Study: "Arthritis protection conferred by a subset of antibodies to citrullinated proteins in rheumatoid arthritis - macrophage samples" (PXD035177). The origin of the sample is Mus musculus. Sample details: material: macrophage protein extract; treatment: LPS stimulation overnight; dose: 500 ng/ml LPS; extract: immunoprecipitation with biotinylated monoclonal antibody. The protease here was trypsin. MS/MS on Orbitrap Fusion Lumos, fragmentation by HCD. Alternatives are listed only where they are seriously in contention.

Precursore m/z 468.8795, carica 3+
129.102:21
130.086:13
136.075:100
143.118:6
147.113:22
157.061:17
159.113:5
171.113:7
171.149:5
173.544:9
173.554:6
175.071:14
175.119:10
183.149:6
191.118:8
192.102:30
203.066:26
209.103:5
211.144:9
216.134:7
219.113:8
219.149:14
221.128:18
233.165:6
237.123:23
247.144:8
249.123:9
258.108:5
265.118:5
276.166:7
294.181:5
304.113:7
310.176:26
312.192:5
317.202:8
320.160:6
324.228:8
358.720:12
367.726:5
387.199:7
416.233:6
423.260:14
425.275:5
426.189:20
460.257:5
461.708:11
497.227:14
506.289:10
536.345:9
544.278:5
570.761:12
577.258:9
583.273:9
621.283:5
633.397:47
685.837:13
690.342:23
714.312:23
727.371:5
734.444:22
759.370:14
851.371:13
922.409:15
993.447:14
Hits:
- YTFAAHMDGTYK, 99%
Modified residues: none
Molecular formula: C64H89N15O19S
Monoisotopic mass: 1403.6180 Da
Precursor error: -0.9 ppm
Share of listed intensity explained: 42%
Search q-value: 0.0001
Protein match: Transmembrane emp24 domain-containing protein 2 (Tmed2, Q9R0Q3)
Location: 80-91
Protein's organism: Mus musculus
Precursor neutral mass: 1403.617 Da
Order not fixed by the main ion series: D8-T10
Interpreted peaks: immonium Y at 136.075, y2 at 310.176, y6 at 714.312, a2 at 237.123, y1 at 147.113, y1-H2O at 129.102, y7++ at 426.189, y8 at 922.409, y9++ at 497.227, y9 at 993.447, y7 at 851.371, y1-NH3 at 130.086, y10++ at 570.761, y8++ at 461.708, y5 at 583.273, internal TFA at 320.160, b2 at 265.118, y11++ at 621.283